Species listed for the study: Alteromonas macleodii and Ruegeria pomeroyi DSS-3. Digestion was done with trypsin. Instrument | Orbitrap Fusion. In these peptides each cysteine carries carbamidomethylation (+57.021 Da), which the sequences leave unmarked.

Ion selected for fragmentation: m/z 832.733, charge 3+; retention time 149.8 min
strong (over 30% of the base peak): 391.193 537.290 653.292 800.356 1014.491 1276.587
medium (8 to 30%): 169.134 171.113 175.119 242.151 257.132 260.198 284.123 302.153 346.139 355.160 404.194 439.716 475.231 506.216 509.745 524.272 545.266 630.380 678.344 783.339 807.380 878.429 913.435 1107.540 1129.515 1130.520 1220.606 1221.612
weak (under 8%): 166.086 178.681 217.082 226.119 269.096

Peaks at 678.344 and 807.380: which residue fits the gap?
gap=129.036; residue=glutamate (E); residue mass=129.043

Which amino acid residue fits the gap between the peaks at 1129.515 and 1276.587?
The step is 147.072; phenylalanine (F) has residue mass 147.068 and matches it.

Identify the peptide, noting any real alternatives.
PGEPPTVEAASALFDTLFFDSER 99%

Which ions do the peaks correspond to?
{"y6": 800.356, "y3": 391.193, "y5": 653.292, "y10": 1276.587, "y8": 1014.491, "b8": 807.380, "b12": 1107.540, "y1": 175.119, "y4": 506.216, "internal PPTVE": 524.272, "b7": 678.344, "b13": 1220.606, "y9": 1129.515, "b9": 878.429, "b3": 284.123, "y7": 913.435, "y6-NH3": 783.339, "internal DT": 217.082}

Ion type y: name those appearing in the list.
y1, y3, y4, y5, y6, y7, y8, y9 and y10.

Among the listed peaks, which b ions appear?
b3, b7, b8, b9, b12 and b13.